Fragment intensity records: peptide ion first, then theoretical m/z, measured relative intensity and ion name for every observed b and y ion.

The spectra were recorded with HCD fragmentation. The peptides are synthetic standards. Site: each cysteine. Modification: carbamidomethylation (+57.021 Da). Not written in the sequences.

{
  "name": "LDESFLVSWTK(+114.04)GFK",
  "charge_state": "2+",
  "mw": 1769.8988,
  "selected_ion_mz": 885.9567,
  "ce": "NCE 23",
  "x": [147.113,229.118,294.181,351.203,358.161,445.193,592.261,593.341,694.388,705.345,707.380,771.901,804.414,880.468,891.446,967.500,1066.568,1179.652,1326.720,1413.753,1420.711,1624.801],
  "abundance": [7,5,3,13,7,9,16,6,11,21,7,15,29,24,4,100,53,32,8,5,5,4],
  "label": ["y1","b2","y2","y3","b3","b4","b5","y4","y5","b6","y11++","y12++","b7","y6","b8","y7","y8","y9","y10","y11","b11","b13"]
}

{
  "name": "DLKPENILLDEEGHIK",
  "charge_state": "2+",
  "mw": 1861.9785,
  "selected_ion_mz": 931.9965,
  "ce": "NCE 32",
  "x": [147.113,229.118,260.197,357.213,397.256,454.277,583.309,697.352,712.362,753.894,802.402,810.436,817.941,827.389,858.944,874.483,923.520,940.473,1053.557,1151.631,1166.642,1280.684,1409.716,1466.737,1506.780],
  "abundance": [3,3,5,2,5,11,10,1,15,18,6,4,22,18,2,4,7,22,31,2,8,12,7,3,100],
  "label": ["y1","b2","y2","b3","y3","y4","b5","b6","y6","y13++","b14++","b7","y14++","y7","b15++","y15++","b8","y8","y9","b10","y10","y11","b12","b13","y13"]
}

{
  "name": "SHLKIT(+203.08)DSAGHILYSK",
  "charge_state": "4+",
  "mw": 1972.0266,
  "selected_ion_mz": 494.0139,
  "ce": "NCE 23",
  "x": [147.113,225.098,234.145,312.192,338.182,380.721,397.208,409.232,450.893,488.267,488.588,510.292,545.780,583.652,623.376,675.836,760.435,817.457],
  "abundance": [18,100,26,4,33,20,23,22,18,90,14,43,5,36,36,17,5,19],
  "label": ["y1","b2","y2","y5++","b3","y6++","y3","y7++","b11+++","y9++","b12+++","y4","y10++","y14+++","y5","b11++","y6","y7"]
}

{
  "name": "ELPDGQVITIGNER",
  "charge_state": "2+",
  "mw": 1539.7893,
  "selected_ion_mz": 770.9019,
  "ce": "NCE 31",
  "x": [175.119,243.134,304.162,418.204,475.226,512.235,588.310,640.294,649.839,689.358,706.381,739.362,802.442,852.446,901.510,1029.569,1086.590,1201.617,1298.670],
  "abundance": [13,9,3,4,45,1,20,3,83,83,4,6,100,1,56,9,28,18,33],
  "label": ["y1","b2","y2","y3","y4","b5","y5","b6","y12++","y6","y13++","b7","y7","b8","y8","y9","y10","y11","y12"]
}